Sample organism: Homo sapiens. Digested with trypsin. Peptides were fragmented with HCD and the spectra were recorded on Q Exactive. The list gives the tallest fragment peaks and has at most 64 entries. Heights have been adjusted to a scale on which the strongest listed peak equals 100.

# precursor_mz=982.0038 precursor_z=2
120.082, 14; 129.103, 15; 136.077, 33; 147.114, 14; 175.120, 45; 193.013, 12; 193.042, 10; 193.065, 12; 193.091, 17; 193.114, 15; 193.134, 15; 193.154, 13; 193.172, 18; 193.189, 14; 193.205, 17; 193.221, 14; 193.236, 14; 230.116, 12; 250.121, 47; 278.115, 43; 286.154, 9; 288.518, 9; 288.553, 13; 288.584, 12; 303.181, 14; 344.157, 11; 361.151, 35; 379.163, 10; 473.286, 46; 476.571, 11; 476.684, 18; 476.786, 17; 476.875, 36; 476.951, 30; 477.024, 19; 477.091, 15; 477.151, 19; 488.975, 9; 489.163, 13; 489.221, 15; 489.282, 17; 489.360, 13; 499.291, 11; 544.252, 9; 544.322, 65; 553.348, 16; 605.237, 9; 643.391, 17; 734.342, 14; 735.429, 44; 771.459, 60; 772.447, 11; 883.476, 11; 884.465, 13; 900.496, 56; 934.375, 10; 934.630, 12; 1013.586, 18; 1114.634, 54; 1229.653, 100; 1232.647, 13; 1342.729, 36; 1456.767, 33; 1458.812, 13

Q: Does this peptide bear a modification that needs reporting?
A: No modifications to list.

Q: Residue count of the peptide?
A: 17 residues long.

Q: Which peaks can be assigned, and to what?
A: 175.120: y1 +R, 303.181: y2 +Q, 473.286: y4 +GI, 544.322: y5 +A, 643.391: y6 +V, 771.459: y7 +Q, 900.496: y8 +E, 1013.586: y9 +L, 1114.634: y10 +T, 1229.653: y11 +D, 1342.729: y12 +I, 1456.767: y13 +N, 278.115: b2 +NY, 379.163: b3 +T, 734.342: b6 +QNI, 286.154: y2-NH3, 883.476: y8-NH3, 361.151: b3-H2O, 250.121: a2, 230.116: internal TQ, 344.157: internal TQN, 136.077: Y immonium

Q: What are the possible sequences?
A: NYTQNIDTLEQVAGIQR (confidence 0.99)

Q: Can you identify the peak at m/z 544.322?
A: The peak at m/z 544.322 is assigned to y5, which represents the last 5 residues (AGIQR), charge 1+.

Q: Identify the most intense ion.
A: The identity of the m/z 1229.653 peak is y11: the last 11 residues (DTLEQVAGIQR), charge 1+.

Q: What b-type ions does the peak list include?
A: b2, b3 and b6.